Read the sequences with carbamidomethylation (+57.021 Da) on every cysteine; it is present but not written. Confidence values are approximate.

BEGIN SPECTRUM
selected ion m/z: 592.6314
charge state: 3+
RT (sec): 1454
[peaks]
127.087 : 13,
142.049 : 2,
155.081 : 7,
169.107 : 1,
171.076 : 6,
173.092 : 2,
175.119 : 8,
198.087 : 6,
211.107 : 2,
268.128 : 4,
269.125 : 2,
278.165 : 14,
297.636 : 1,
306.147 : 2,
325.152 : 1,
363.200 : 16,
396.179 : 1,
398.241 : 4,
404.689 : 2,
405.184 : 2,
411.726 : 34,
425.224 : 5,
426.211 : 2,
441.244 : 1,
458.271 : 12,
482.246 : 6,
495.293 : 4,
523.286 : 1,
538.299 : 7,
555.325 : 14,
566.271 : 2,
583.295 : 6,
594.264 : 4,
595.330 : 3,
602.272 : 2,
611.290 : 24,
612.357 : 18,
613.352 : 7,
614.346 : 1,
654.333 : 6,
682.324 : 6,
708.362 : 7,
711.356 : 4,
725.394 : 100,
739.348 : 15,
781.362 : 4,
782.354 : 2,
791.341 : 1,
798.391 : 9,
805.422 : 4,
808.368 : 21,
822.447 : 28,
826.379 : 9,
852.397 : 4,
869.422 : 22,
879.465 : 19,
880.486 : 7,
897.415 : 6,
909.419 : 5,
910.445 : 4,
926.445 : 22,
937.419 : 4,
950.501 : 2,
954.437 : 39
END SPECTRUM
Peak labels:
y1	175.119
y4	458.271
y5	555.325
y5^2+	278.165
y7	725.394
y7^2+	363.200
y8	822.447
y8^2+	411.726
y9	879.465
y10	950.501
y13^2+	583.295
b4	425.224
b5	482.246
b6	611.290
b6^2+	306.147
b7	682.324
b8	739.348
b9	826.379
b10	897.415
b11	954.437
y4-17	441.244
y5-17	538.299
y7-17	708.362
y8-17	805.422
b6-17	594.264
b6-17^2+	297.636
b9-18	808.368
b9-18^2+	404.689
b9-17^2+	405.184
b11-17	937.419
b14-18^2+	602.272
a7	654.333
a8	711.356
a10	869.422
a11	926.445
int. GP-28	127.087
int. GP	155.081
int. P(ox)G	171.076
int. PP(ox)	211.107
int. GPP(ox)	268.128
int. GPN	269.125
int. GPP(ox)G	325.152
Suggested sequence: RGPNGEAGSAGPP(ox)GPP(ox)GLR [leaning]

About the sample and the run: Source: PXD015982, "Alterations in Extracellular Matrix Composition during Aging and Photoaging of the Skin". Sample source (organism): Homo sapiens. Protein digestion was performed with trypsin. For these measurements the instrument was LTQ Orbitrap Velos.